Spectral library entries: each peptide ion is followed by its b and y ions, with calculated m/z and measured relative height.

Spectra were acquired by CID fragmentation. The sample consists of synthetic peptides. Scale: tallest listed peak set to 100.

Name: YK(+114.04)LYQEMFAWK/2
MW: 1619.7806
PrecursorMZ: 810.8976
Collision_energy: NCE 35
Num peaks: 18
333.19 15 y2
404.23 15 y3
406.21 33 b2
519.29 42 b3
535.75 1 b7²⁺
551.30 18 y4
551.75 6 y8²⁺
644.81 1 b9²⁺
682.34 38 y5
729.37 12 y10²⁺
737.84 3 b10²⁺
939.44 33 y7
1070.50 12 b7
1102.50 67 y8
1215.59 100 y9
1217.57 34 b8
1288.60 20 b9
1474.68 13 b10

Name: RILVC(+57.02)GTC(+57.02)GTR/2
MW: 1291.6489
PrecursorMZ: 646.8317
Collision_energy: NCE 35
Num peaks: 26
270.19 10 b2
276.17 6 y2
326.15 2 y6²⁺
333.19 8 y3
383.28 24 b3
400.73 6 b7²⁺
455.70 13 y8²⁺
480.74 3 b8²⁺
482.34 60 b4
493.22 11 y4
509.25 8 b9²⁺
512.24 3 y9²⁺
559.78 13 b10²⁺
568.78 18 y10²⁺
594.27 21 y5
642.38 2 b5
651.29 13 y6
699.40 31 b6
800.44 37 b7
811.32 53 y7
910.39 47 y8
960.48 39 b8
1017.50 29 b9
1023.47 92 y9
1118.54 52 b10
1136.56 100 y10

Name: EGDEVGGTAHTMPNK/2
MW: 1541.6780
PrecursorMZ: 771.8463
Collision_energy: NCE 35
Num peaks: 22
358.21 43 y3
431.14 8 b4
489.25 16 y4
507.25 5 y10²⁺
530.21 14 b5
556.78 8 y11²⁺
590.30 16 y5
621.30 22 y12²⁺
678.81 8 y13²⁺
698.79 5 b14²⁺
707.33 19 y14²⁺
727.36 27 y6
745.30 8 b8
798.39 19 y7
899.44 8 y8
953.40 11 b10
956.46 22 y9
1013.48 100 y10
1054.44 16 b11
1112.55 19 y11
1185.48 59 b12
1396.58 5 b14

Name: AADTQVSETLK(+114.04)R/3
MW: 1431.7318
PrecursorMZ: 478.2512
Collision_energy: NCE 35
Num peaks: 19
143.08 5 b2
175.12 2 y1
258.11 3 b3
316.20 2 y4²⁺
359.16 2 b4
417.26 8 y2
424.24 8 y6²⁺
487.21 3 b5
530.34 4 y3
537.80 6 y8²⁺
586.28 4 b6
588.32 11 y9²⁺
629.82 2 b11²⁺
631.39 5 y4
645.84 100 y10²⁺
673.32 1 b7
681.35 8 y11²⁺
760.43 2 y5
847.46 3 y6

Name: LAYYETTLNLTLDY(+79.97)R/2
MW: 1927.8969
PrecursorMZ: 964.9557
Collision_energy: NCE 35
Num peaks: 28
348.19 7 b3
418.15 43 y2
511.26 7 b4
533.18 45 y3
640.30 13 b5
645.31 2 y10²⁺
646.26 43 y4
709.83 4 y11²⁺
741.35 19 b6
747.31 100 y5
791.36 18 y12²⁺
842.39 22 b7
860.39 38 y6
872.90 18 y13²⁺
908.41 21 y14²⁺
955.48 62 b8
974.43 76 y7
1069.52 12 b9
1087.52 45 y8
1182.60 43 b10
1188.57 37 y9
1283.65 19 b11
1289.61 47 y10
1396.74 8 b12
1418.66 15 y11
1511.76 12 b13
1581.72 6 y12
1754.79 5 b14

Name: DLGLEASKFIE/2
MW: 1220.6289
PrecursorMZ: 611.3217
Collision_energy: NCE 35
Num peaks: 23
229.12 8 b2
261.14 17 y2
286.14 20 b3
312.17 1 y5²⁺
399.22 17 b4
408.21 7 y3
468.76 2 y8²⁺
481.25 25 b9²⁺
497.27 4 y9²⁺
528.27 26 b5
536.31 12 y4
537.80 39 b10²⁺
553.81 2 y10²⁺
599.30 11 b6
623.34 20 y5
686.34 11 b7
694.38 38 y6
814.43 23 b8
823.42 58 y7
936.50 4 y8
961.50 97 b9
993.53 18 y9
1074.58 100 b10